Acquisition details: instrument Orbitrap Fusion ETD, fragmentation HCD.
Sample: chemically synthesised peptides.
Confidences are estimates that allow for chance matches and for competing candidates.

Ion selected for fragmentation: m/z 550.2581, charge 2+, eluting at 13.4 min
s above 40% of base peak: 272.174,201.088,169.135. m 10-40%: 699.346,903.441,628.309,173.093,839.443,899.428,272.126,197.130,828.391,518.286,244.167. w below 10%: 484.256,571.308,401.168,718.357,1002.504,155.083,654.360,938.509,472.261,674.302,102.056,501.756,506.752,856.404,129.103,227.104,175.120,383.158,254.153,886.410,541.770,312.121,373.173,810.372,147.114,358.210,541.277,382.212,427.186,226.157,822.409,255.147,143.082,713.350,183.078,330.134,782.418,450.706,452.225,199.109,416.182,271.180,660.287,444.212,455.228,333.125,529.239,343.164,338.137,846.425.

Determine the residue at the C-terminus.
D, that is, aspartate.

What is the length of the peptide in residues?
11 residues in total.

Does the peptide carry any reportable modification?
None.

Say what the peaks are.
  102.06 immonium E
  173.09 a2
  183.08 b2-H2O
  201.09 b2
  272.13 b3
  312.12 internal EAE-H2O
  330.13 internal EAE
  373.17 a4
  383.16 b4-H2O
  401.17 b4
  484.26 y4
  628.31 y6
  699.35 y7
  810.37 y8-H2O
  828.39 y8
  899.43 y9

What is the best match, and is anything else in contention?
#1 AEAEAGSPRPD (99%)

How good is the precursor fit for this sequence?
Computed m/z 550.2544, giving +6.8 ppm error.